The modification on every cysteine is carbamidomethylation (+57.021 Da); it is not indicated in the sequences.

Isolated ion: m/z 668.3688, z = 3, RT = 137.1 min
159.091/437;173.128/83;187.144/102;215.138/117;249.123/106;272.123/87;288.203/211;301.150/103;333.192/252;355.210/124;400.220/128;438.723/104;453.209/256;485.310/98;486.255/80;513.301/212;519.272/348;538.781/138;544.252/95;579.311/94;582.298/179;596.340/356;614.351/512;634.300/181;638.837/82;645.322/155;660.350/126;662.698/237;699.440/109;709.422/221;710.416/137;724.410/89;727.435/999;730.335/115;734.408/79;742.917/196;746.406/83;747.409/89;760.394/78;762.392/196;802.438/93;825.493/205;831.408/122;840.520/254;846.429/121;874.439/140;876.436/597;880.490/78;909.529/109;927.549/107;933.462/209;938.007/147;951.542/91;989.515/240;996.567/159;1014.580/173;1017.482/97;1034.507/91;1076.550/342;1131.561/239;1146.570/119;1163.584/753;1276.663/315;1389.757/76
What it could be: {"KGDVLTLLSSINKDWWK": "high, 99%"}
Modifications: none
Molecular formula: C93H147N23O26
Calculated monoisotopic mass: 2002.0888 Da
Mass error: -2.1 ppm
Cleavages seen: 14 of 16
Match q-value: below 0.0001
Protein: Spectrin alpha chain, erythrocytic 1 (SPTA1, P02549)
Precursor neutral mass: 2002.085 Da
Order taken from the database: G2-D3, W16-K17
Ion assignments:
y(2): 333.192
y(3): 519.272
y(4): 634.300
y(5): 762.392
y(6): 876.436
y(6)²⁺: 438.723
y(7): 989.515
y(8): 1076.550
y(8)²⁺: 538.781
y(9): 1163.584
y(9)²⁺: 582.298
y(10): 1276.663
y(10)²⁺: 638.837
y(11): 1389.757
y(13)²⁺: 802.438
y(16)²⁺: 938.007
b(3): 301.150
b(4): 400.220
b(5): 513.301
b(6): 614.351
b(7): 727.435
b(8): 840.520
b(9): 927.549
b(10): 1014.580
b(14)²⁺: 742.917
y(7)-H2O²⁺: 486.255
y(9)-NH3: 1146.570
b(6)-H2O: 596.340
b(7)-H2O: 709.422
b(7)-NH3: 710.416
b(9)-H2O: 909.529
b(10)-H2O: 996.567
b(14)-NH3²⁺: 734.408
a(5): 485.310
a(7): 699.440
precursor-NH3³⁺: 662.698
LT-CO internal: 187.144
LT internal: 215.138
GDV internal: 272.123
NKDW internal: 544.252
imm W: 159.091
Likely also present: HSDLPPLNPTSWWADLR, charge 3, m/z 669.00; its peaks: y(2) 288.203, b(4) 453.209, y(5) 660.350, b(7) 760.394, y(6) 846.429, b(8) 874.439, y(7) 933.462, y(8) 1034.507, y(9) 1131.561

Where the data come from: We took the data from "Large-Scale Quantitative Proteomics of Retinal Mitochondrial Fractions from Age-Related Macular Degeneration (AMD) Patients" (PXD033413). The sample originates from Homo sapiens. The sample: material: retinal pigment epithelium, organelle-enriched fraction; clinical group: early AMD (Minnesota Grading System stage 2). Proteins were subjected to digestion with trypsin. Recorded on Orbitrap Fusion Lumos.